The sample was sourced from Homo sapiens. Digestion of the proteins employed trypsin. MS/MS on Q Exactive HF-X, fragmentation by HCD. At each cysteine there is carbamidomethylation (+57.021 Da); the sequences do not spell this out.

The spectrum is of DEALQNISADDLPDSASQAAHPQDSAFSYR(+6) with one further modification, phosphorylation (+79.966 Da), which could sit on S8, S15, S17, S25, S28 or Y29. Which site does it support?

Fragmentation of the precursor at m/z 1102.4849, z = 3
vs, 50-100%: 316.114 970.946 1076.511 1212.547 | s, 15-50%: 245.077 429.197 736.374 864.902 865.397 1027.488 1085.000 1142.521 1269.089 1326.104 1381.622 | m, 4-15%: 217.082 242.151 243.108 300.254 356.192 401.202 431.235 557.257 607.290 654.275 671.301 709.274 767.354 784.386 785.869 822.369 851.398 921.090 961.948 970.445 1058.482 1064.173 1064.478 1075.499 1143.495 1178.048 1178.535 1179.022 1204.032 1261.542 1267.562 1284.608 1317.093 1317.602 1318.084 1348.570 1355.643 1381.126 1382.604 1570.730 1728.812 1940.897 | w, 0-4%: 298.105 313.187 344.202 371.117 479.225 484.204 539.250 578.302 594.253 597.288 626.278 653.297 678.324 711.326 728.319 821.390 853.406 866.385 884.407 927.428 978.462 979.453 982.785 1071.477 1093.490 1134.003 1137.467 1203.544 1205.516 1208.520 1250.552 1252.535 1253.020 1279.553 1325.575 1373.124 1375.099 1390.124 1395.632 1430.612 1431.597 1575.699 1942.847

Localization to S8 is in line with y18++ at 970.946, y19++ at 1027.488 and y21++ at 1142.521; localization to S15 is not. The evidence from y18++ at 970.946, y19++ at 1027.488 and y21++ at 1142.521 fits S8 and not S17. Compatible with y18++ at 970.946, y19++ at 1027.488 and y9 at 1076.511: S8. Not compatible: S25. DEALQNIS(ph)ADDLPDSASQAAHPQDSAFSYR(+6), with S8 as the site.

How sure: near certain, 99%
Assignments: 970.95 = y18++, 1076.51 = y9, 316.11 = b3, 1212.55 = y23-H3PO4++, 245.08 = b2, 1326.10 = y25-H3PO4++, 1027.49 = y19++, 865.40 = y16++ isotope, 1269.09 = y24-H3PO4++, 1142.52 = y21++, 736.37 = y6, 1085.00 = y20++, 864.90 = y16++, 429.20 = b4, 1261.54 = y23++, 1284.61 = y11, 784.39 = b7, 1178.05 = y22++, 671.30 = b6, 785.87 = y14++, 1355.64 = y12, 1318.08 = y24++, 654.28 = b6-NH3, 1940.90 = y18, 243.11 = QN internal, 557.26 = b5, 961.95 = y18-H2O++, 1728.81 = y16, 356.19 = LQN internal, 242.15 = LQ internal, 1570.73 = y14, 1179.02 = b23-H3PO4++, 217.08 = a2, 767.35 = b7-NH3, 851.40 = y7, 431.24 = y3, 401.20 = a4, 607.29 = y10++, 821.39 = y15++, 1253.02 = y23-NH3++, 1375.10 = y25++, 678.32 = y12++, 313.19 = ALQ internal, 979.45 = y8, 1390.12 = y26-H3PO4++, 1430.61 = y26-NH3++, 653.30 = b6-H2O, 1134.00 = y21-NH3++, 1252.54 = y23-H2O++, 853.41 = b8-H3PO4, 539.25 = b5-H2O, 298.11 = b3-H2O, 578.30 = y4, 344.20 = y2